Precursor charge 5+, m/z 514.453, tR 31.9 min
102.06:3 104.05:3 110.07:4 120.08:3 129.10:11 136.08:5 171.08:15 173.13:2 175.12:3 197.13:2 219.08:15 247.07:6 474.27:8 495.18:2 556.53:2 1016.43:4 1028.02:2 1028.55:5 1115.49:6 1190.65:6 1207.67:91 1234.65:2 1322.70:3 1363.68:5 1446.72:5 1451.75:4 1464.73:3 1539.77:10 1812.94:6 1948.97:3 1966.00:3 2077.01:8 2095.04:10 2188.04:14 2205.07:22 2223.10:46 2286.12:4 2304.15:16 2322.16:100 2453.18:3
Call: DMVQETQREEDHRREGLQVGR
Certainty: 90%
Modified residues: none; Elemental formula: C102H170N38O38S; Calculated mass: 2567.2259 Da; Backbone bonds with an ion: 9 of 20; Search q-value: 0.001; Protein match: Mitotic interactor and substrate of PLK1 (Misp, Q9D279); Residues: 324-344; Species: Mus musculus
Peak annotations:
- imm(E), 102.06
- imm(M), 104.05
- imm(H), 110.07
- y1, 175.12
- a2, 219.08
- b2, 247.07
- y10-NH3, 1190.65
- y10, 1207.67
- y11, 1322.70
- y12, 1451.75
- y16-NH3, 1948.97
- y16, 1966.00
- y17-H2O, 2077.01
- y17, 2095.04
- y18-H2O, 2205.07
- y18, 2223.10
- y19-H2O, 2304.15
- y19, 2322.16
- y20, 2453.18

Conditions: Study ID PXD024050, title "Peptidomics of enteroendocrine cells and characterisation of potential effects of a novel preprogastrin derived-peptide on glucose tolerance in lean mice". Organism: Mus musculus. Sample preparation did not include digestion with a protease. Note that the instrument was Q Exactive.